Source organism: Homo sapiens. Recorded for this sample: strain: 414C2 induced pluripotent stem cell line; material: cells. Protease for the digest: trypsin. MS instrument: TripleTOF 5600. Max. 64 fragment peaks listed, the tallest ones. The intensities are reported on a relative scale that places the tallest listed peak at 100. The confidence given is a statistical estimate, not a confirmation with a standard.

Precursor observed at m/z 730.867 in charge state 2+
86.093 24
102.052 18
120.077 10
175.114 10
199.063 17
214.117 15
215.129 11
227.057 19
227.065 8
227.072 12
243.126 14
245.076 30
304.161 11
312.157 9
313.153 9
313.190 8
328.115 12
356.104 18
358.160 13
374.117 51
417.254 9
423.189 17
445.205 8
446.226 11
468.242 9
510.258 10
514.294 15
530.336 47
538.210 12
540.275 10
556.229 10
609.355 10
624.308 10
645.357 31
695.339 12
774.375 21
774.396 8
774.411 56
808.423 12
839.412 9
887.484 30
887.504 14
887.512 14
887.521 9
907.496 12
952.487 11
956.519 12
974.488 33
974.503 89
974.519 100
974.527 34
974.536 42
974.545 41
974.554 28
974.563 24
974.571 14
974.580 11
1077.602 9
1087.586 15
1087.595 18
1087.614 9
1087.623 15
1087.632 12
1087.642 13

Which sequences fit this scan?
EDEISLEDLIER
Confidence: high, 99%

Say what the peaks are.
227.07 (b2-H2O), 245.08 (b2), 304.16 (y2), 356.10 (b3-H2O), 358.16 (DEI internal), 374.12 (b3), 530.34 (y4), 556.23 (b5-H2O), 645.36 (y5), 774.40 (y6), 887.48 (y7), 956.52 (y8-H2O), 974.52 (y8), 1087.60 (y9)

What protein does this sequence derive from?
Zinc finger CCCH domain-containing protein 15 (ZC3H15, Q8WU90), residues 227 to 238.

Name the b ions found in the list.
b2 and b3.

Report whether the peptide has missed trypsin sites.
None.

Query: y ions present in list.
y2, y4, y5, y6, y7, y8 and y9.